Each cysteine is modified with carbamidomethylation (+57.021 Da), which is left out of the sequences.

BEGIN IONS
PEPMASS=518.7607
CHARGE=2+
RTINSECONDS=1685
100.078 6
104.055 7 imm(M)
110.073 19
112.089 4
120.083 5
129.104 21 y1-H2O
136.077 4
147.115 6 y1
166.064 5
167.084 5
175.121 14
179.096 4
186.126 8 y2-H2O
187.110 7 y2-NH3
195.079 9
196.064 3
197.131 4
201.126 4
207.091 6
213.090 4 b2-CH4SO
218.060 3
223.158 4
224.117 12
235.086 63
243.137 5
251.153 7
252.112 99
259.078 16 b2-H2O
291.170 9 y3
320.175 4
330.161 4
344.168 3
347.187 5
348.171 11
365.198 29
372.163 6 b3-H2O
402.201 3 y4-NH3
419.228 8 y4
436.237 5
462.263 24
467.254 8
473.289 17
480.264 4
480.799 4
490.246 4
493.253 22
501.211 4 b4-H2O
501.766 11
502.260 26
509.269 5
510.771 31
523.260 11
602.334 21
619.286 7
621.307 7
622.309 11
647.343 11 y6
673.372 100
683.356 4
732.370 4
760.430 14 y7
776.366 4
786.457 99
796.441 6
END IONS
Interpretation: EM[+15.9949]LEVQSGK
Assignment confidence: 0.90
Mods: oxidation on M2; Monoisotopic mass: 1035.4907 Da; Error: +15.6 ppm; Matched intensity: 14%; Cleavages seen: 5 of 8; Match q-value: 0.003; Protein match: FCD domain-containing protein (RAK27_13080, A0AAW9K8M6); Residues: 87-95; Species: Carnobacterium maltaromaticum; Measured neutral mass: 1035.507 Da
Apparently also in the isolation window: NHLAEANLR (2+, m/z 519.29): 175.121 y1 | 252.112 b2 | 365.198 b3 | 436.237 b4 | 473.289 y4 | 602.334 y5 | 673.372 y6 | 786.457 y7

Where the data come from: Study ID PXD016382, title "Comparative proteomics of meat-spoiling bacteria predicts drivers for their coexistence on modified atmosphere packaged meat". Conditions of this sample: material: bacterial cells; medium: meat simulation medium; time: exponential growth phase. Peptides were produced with trypsin as the protease. Instrument and fragmentation method: Q Exactive HF-X, HCD.